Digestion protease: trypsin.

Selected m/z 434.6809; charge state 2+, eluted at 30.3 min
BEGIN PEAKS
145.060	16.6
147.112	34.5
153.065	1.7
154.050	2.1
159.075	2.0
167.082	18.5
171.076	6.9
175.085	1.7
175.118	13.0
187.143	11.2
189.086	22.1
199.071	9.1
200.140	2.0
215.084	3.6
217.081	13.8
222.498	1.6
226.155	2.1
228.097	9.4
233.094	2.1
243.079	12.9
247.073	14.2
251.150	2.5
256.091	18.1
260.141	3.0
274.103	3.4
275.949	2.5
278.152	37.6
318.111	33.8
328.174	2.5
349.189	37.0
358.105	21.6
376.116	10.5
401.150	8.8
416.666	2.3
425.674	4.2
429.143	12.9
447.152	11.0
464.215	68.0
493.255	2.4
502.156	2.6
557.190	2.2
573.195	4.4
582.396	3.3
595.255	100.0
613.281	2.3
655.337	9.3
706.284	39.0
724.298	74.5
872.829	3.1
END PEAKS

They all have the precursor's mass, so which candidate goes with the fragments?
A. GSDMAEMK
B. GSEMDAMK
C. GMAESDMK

Choose B, GSEMDAMK. Matched fragment ions of the b and y series: 4 for A, 8 for B and 2 for C.

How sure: near certain
Fragment matches:
ion	m/z
y1	147.112
y2	278.152
y3	349.189
y4	464.215
y5	595.255
y6	724.298
b2	145.060
b3	274.103
y2-H2O	260.141
y6-H2O	706.284
b3-H2O	256.091
b5-H2O	502.156
b6-H2O	573.195
p-H2O++	425.674
SE-CO internal	189.086
SE-H2O internal	199.071
SE internal	217.081
MD internal	247.073
MDA internal	318.111
EMD-H2O internal	358.105
EMD internal	376.116
EMDA internal	447.152